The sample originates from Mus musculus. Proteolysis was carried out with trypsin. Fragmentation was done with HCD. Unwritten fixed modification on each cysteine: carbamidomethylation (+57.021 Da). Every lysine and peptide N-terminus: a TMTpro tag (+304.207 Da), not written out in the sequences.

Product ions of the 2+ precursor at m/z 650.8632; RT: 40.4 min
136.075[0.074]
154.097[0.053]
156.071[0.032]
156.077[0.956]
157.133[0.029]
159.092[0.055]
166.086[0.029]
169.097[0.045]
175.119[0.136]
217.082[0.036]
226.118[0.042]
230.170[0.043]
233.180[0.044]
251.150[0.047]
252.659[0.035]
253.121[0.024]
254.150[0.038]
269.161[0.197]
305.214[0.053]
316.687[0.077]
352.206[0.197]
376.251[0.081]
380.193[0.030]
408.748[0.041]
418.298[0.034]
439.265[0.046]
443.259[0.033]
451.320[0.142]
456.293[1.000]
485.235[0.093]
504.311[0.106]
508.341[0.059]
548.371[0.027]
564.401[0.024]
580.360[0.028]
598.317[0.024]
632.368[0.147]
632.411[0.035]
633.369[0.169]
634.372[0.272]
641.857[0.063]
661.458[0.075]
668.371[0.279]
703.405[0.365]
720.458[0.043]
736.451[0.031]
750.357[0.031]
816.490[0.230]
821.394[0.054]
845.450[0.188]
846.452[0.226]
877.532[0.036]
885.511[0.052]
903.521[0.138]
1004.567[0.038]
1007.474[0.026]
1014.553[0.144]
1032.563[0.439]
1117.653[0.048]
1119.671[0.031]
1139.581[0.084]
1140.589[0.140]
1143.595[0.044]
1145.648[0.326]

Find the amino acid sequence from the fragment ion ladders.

The precursor, m/z 650.8632 with charge state 2+, has neutral mass 1299.712 Da.

y ions read from the C-terminal end; the starting point is water plus a proton (19.018):
y1 156.077: +137.059 = H
y2 269.161: +113.084 = L/I
y4 485.235: +216.074 = possibly D + T, or E + S (order not shown)
y5 598.317: +113.082 = L/I
Last y ion to whole peptide (MH+): 702.40 = an unassigned stretch

With a proton (1.007) as the starting point, the b ladder from the N-terminus reads:
b1 376.251: +375.244 = A with the terminal +304.21
b2 504.311: +128.060 = Q
b3 632.368: +128.057 = Q
b4 703.405: +71.037 = A
b5 816.490: +113.085 = L/I
b6 903.521: +87.031 = S
b7 1032.563: +129.042 = E
b8 1145.648: +113.085 = L/I
Between the last b ion and the whole peptide (MH+ - H2O): 137.06 = H

Peptide matched to the spectrum: AQQALSELH, computed mass 1299.711 Da. Telling L from I takes more than these masses.

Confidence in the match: high
Annotated peaks: 156.077 = y1, 269.161 = y2, 485.235 = y4, 598.317 = y5, 376.251 = b1, 504.311 = b2, 632.368 = b3, 703.405 = b4, 816.490 = b5, 903.521 = b6, 1032.563 = b7, 1145.648 = b8, 251.150 = y2-H2O, 380.193 = y3-H2O, 885.511 = b6-H2O, 1014.553 = b7-H2O, 1004.567 = a7, 1117.653 = a8, 641.857 = precursor-H2O 2+, 217.082 = int(SE), 305.214 = tag ion